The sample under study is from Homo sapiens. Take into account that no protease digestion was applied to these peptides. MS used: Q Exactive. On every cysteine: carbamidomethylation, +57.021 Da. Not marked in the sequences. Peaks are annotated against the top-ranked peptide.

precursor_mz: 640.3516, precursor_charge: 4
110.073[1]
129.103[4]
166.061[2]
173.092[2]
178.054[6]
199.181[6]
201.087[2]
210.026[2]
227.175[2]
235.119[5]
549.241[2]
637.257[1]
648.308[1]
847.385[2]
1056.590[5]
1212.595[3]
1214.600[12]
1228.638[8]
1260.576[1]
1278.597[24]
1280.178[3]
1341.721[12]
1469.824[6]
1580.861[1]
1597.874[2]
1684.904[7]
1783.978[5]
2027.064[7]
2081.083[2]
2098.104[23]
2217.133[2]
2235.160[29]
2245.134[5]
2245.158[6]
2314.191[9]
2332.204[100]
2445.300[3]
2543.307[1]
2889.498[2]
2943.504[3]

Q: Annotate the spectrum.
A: 110.073 H immonium; 199.181 a2; 227.175 b2; 235.119 int PH; 549.241 int PHANE; 648.308 int PHANEV; 1056.590 y8; 1228.638 y10; 1341.721 y11; 1469.824 y12; 1580.861 y13-NH3; 1597.874 y13; 1684.904 y14; 1783.978 y15; 2027.064 y17; 2081.083 y18-NH3; 2098.104 y18; 2217.133 y19-H2O; 2235.160 y19; 2314.191 y20-H2O; 2332.204 y20; 2445.300 y21

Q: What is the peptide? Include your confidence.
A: LLPHANEVSQKIGDNLRELQQR (near certain)

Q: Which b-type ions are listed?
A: b2.

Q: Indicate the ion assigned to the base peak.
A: m/z 2332.204 is identified as y20, representing the last 20 residues (PHANEVSQKIGDNLRELQQR), charge 1+.

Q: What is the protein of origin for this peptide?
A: Apolipoprotein A-IV (APOA4, P06727), residues 113 to 134.